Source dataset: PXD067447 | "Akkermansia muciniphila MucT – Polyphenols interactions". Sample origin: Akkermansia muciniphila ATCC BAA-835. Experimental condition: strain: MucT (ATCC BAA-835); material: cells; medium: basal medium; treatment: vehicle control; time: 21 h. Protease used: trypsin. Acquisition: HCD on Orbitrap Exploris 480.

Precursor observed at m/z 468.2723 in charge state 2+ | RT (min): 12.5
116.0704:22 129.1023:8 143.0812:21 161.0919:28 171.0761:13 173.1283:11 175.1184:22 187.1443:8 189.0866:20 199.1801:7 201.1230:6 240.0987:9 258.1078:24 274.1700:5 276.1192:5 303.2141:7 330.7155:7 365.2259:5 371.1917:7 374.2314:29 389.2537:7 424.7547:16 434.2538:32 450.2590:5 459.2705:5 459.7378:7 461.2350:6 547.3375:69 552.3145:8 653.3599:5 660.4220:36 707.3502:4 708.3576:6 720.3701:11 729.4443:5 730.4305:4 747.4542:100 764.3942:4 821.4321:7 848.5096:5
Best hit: STSLLMKR (firm)
Modified residues: none
Calculated mass: 934.5270 Da
Share of listed intensity explained: 76%
Backbone bonds with an ion: 7 of 7
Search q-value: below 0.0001
Protein match: Aspartate carbamoyltransferase catalytic subunit (pyrB, B2ULR3)
Location: 173-180
Matched peaks:
161.09: a2
171.08: b2-H2O
173.13: int SL-CO
175.12: y1
189.09: b2
201.12: int SL
258.11: b3-H2O
274.17: y4++
276.12: b3
303.21: y2
330.72: y5++
365.23: y6-H2O++
371.19: b4-H2O
374.23: y6++
424.75: y7++
434.25: y3
547.34: y4
660.42: y5
729.44: y6-H2O
730.43: y6-NH3
747.45: y6
848.51: y7